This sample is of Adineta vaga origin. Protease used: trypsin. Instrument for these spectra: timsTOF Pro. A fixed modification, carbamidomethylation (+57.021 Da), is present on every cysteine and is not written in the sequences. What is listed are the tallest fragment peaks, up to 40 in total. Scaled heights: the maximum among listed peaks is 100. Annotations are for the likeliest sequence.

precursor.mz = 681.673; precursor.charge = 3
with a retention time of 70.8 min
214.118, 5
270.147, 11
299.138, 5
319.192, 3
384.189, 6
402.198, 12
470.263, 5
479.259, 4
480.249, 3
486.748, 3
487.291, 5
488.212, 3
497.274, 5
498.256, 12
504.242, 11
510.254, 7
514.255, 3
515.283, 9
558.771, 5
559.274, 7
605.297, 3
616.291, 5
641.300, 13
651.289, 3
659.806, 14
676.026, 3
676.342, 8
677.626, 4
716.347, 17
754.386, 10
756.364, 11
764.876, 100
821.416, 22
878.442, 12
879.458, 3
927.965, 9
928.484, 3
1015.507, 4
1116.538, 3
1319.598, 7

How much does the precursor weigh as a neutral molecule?
It is 2041.997 Da, since (m/z − 1.00728) × 3 gives that value.

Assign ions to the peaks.
y4 (504.242), y5 +H (641.300), y6 +L (754.386), y8 +NF (1015.507), y9 +T (1116.538), y9²⁺ (558.771), y10²⁺ +D (616.291), y11²⁺ +S (659.806), y12²⁺ +I (716.347), y13²⁺ +P (764.876), y14²⁺ +L (821.416), y15²⁺ +N (878.442), y16²⁺ +V (927.965), b4 (402.198), b5 +L (515.283), y11-NH3²⁺ (651.289), y13-NH3²⁺ (756.364), b3-H2O (270.147), b4-H2O (384.189), b5-H2O (497.274), b5-NH3 (498.256), a5 (487.291), int(VN) (214.118), int(PISDT) (514.255), y9²⁺ M+1 (559.274)

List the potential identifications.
{"STVNLPISDTNFLHDVDR": 0.99}

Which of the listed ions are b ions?
b4 and b5.

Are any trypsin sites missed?
None.

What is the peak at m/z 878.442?
For m/z 878.442, the assignment is y15²⁺: the last 15 residues (NLPISDTNFLHDVDR), charge 2+.

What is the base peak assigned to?
Ion: y13²⁺. m/z: 764.876. Corresponds to the last 13 residues (PISDTNFLHDVDR), charge 2+.